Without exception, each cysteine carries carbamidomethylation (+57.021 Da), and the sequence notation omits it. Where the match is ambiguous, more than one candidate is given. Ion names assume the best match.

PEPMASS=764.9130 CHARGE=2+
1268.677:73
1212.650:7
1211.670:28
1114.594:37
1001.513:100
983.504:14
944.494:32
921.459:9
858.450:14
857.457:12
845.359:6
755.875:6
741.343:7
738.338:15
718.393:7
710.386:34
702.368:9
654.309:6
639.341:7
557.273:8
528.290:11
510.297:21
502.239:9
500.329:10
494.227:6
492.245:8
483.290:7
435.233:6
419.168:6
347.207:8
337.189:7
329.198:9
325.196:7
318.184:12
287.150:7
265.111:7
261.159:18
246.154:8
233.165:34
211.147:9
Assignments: 510.297 (y4+), 639.341 (y5+), 710.386 (y6+), 857.457 (y7+), 944.494 (y8+), 1001.513 (y9+), 1114.594 (y10+), 1211.670 (y11+), 1268.677 (y12+), 261.159 (b2+), 318.184 (b3+), 983.504 (y9-H2O+), 492.245 (y9-H2O++), 233.165 (a2+), 211.147 (int(PL))
Top hit: FLGPLGSFAEYTVK
Chance of being right: 0.99
Elemental formula: C74H109N15O20
Explained intensity: 68%
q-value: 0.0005
Order taken from the database: F1-L2, Y11-K14

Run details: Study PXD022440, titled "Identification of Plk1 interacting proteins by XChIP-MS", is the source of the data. This sample is of Xenopus laevis origin. The study asks which chromatin-bound and nuclear proteins interact with Polo-like kinase 1 during unperturbed DNA replication in Xenopus egg extracts. Sperm nuclei replicated in extract for 15 or 60 minutes were cross-linked, their chromatin was sheared, and it was immunoprecipitated with anti-Plk1 or pre-immune control serum before shotgun proteomics. Sample conditions: material: chromatin immunoprecipitate from sperm nuclei replicated in egg extract; extract: formaldehyde cross-linked chromatin immunoprecipitation, in-gel tryptic digest. Digestion protease: trypsin. The spectra were recorded on TripleTOF 4600.